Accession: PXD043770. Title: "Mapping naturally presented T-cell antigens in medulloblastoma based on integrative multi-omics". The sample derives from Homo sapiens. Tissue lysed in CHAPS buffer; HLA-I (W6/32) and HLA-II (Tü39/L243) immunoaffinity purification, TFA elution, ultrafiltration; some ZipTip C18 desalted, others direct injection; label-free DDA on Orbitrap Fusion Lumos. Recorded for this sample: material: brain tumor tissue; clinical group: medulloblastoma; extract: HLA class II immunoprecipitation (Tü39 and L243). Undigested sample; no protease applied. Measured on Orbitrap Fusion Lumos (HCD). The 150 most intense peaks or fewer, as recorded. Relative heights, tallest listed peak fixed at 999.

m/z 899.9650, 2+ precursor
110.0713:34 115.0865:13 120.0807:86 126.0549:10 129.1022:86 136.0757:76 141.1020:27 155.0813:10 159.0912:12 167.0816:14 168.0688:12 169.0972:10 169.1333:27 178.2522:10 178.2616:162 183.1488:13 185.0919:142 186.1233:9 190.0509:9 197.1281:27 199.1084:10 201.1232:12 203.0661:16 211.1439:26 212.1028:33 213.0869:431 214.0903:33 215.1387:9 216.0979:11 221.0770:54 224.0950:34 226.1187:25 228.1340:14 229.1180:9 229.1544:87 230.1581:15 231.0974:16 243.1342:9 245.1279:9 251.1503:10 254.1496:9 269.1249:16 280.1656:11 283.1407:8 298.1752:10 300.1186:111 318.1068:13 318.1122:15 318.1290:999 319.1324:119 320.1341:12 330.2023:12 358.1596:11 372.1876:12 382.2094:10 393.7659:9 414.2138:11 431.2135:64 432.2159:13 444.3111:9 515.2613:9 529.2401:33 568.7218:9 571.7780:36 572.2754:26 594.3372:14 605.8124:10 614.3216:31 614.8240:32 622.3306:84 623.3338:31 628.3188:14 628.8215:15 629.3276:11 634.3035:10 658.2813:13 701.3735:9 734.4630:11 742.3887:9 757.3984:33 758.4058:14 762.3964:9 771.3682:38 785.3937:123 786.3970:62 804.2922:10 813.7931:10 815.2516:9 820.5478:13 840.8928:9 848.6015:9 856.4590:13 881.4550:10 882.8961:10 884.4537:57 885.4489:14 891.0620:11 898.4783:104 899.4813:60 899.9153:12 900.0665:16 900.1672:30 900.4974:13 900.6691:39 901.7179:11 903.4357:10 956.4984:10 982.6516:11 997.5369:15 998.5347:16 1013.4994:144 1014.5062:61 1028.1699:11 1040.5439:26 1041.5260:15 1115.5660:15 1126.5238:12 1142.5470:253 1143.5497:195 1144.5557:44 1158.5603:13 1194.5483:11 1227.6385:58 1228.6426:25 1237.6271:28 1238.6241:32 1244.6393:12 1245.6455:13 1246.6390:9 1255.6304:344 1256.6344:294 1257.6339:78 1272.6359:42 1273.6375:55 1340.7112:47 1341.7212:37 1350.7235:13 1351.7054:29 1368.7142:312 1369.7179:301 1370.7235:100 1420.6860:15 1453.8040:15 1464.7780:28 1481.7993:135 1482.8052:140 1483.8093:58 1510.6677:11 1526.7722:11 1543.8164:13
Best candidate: TNGVIHYIDELLIPDS
Confidence: confident
Error: +0.3 ppm; Cleavages seen: 10 of 15; Protein: Transforming growth factor-beta-induced protein ig-h3 (TGFBI, Q15582); Position in protein: 360-375
Ion assignments: y2+ +DS (221.0770); y3+ +P (318.1290); y4+ +I (431.2135); b2+ +TN (216.0979); b4+ +GV (372.1876); b6+ +IH (622.3306); b7+ +Y (785.3937); b9+ +ID (1013.4994); b10+ +E (1142.5470); b10++ (571.7780); b11+ +L (1255.6304); b11++ (628.3188); b12+ +L (1368.7142); b13+ +I (1481.7993); y2-H2O+ (203.0661); y3-H2O+ (300.1186); b8-NH3+ (881.4550); b11-H2O+ (1237.6271); b13-NH3+ (1464.7780); a6+ (594.3372); a7+ (757.3984); a11+ (1227.6385); a13+ (1453.8040); int(IP-CO) (183.1488); int(PD-CO) (185.0919); int(ID-CO) (201.1232); int(IP) (211.1439); int(PD) (213.0869); int(EL-CO) (215.1387); int(ID) (229.1180); int(EL) (243.1342); int(IH) (251.1503); int(IDE) (358.1596); int(IHY) (414.2138); int(HYID) (529.2401); Imm-H (110.0713); Imm-Y (136.0757); int(PD) isotope (214.0903); y3+ isotope (319.1324); y3+ 2nd isotope (320.1341); y4+ isotope (432.2159); b10++ isotope (572.2754); b6+ isotope (623.3338); b11++ isotope (628.8215); b11++ 2nd isotope (629.3276); a7+ isotope (758.4058); b7+ isotope (786.3970); b9+ isotope (1014.5062); b10+ isotope (1143.5497); b10+ 2nd isotope (1144.5557); a11+ isotope (1228.6426); b11-H2O+ isotope (1238.6241); b11+ isotope (1256.6344); b11+ 2nd isotope (1257.6339); b12+ isotope (1369.7179); b12+ 2nd isotope (1370.7235); b13+ isotope (1482.8052); b13+ 2nd isotope (1483.8093)